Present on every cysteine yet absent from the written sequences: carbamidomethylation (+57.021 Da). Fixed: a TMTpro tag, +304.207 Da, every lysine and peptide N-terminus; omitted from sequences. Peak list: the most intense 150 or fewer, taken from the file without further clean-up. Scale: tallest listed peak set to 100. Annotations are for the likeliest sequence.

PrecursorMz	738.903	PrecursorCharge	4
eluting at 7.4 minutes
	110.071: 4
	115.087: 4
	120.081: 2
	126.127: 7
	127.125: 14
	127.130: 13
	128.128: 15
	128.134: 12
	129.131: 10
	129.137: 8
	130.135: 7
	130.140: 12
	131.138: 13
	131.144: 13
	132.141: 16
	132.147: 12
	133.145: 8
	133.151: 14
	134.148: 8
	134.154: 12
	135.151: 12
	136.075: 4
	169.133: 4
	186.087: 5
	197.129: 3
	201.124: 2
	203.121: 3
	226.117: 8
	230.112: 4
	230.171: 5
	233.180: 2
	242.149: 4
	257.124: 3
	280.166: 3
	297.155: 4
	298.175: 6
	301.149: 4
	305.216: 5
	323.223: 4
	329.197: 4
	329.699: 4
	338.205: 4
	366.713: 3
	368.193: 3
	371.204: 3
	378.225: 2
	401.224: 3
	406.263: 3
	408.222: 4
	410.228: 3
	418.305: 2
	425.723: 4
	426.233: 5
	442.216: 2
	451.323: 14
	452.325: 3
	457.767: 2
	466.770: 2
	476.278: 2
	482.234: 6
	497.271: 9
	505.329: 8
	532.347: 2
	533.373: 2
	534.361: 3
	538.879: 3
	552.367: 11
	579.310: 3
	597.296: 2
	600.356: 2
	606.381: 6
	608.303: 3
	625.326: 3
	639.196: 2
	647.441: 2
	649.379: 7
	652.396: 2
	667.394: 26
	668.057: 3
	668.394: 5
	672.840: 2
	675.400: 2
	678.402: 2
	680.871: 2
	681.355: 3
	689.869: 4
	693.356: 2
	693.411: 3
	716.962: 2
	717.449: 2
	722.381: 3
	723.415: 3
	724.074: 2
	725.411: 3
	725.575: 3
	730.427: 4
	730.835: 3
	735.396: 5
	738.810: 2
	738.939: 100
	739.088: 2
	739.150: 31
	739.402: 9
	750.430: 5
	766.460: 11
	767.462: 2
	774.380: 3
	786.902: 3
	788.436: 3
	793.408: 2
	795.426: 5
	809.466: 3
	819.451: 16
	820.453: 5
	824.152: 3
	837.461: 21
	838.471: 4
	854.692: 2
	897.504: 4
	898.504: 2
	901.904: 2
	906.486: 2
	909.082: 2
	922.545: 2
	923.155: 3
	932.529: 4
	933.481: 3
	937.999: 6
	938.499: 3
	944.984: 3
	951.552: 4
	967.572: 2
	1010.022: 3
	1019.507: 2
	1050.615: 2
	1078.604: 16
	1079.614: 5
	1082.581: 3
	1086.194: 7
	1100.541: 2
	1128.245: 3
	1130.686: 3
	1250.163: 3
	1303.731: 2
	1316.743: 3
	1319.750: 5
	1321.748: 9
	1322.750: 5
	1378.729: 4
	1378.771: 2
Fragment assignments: 451.323 -> y_1, 552.367 -> y_2, 667.394 -> y_3, 766.460 -> y_4, 897.504 -> y_5, 1082.581 -> y_7, 1378.729 -> y_10, 689.869 -> y_10^2+, 937.999 -> y_15^2+, 406.263 -> b_1, 505.329 -> b_2, 606.381 -> b_3, 693.411 -> b_4, 750.430 -> b_5, 837.461 -> b_6, 1078.604 -> b_8, 534.361 -> y_2-H2O, 649.379 -> y_3-H2O, 681.355 -> y_10-NH3^2+, 675.400 -> b_4-H2O, 819.451 -> b_6-H2O, 932.529 -> b_7-H2O, 809.466 -> a_6, 1050.615 -> a_8, 257.124 -> QAG internal, 280.166 -> PVT-H2O internal, 297.155 -> QAP internal, 298.175 -> PVT internal, 301.149 -> TQA internal, 368.193 -> APQA internal, 426.233 -> SIQP internal, 482.234 -> PQAGQ internal, 497.271 -> PVTQA internal, 305.216 -> tag ion, 126.127 -> reporter, 127.125 -> reporter, 127.130 -> reporter, 128.128 -> reporter, 128.134 -> reporter, 129.131 -> reporter, 129.137 -> reporter, 130.135 -> reporter, 130.140 -> reporter, 131.138 -> reporter, 131.144 -> reporter, 132.141 -> reporter, 132.147 -> reporter, 133.145 -> reporter, 133.151 -> reporter, 134.148 -> reporter, 134.154 -> reporter, 135.151 -> reporter, 452.325 -> y_1 isotope, 668.394 -> y_3 isotope, 767.462 -> y_4 isotope, 820.453 -> b_6-H2O isotope, 838.471 -> b_6 isotope, 898.504 -> y_5 isotope, 938.499 -> y_15^2+ isotope, 1079.614 -> b_8 isotope
Putative peptide: TVTSGSIQPVTQAPQAGQMVDTK
Conf.: confident
Chemical formula: C114[13C]14H216N30[15N]4O42S; Backbone bonds with an ion: 14 of 22; Source protein: Rab11 family-interacting protein 5 (RAB11FIP5, Q9BXF6); Location: 561-583; Protein's organism: Homo sapiens

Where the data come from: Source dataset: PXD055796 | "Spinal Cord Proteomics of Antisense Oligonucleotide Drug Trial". The sample under study is from Homo sapiens. Recorded for this sample: run type: fraction series; material: spinal cord tissue; extract: high-pH reversed-phase peptide fraction; fraction: 86. Digestion of the proteins employed trypsin. Instrument: Orbitrap Astral; fragmentation: HCD.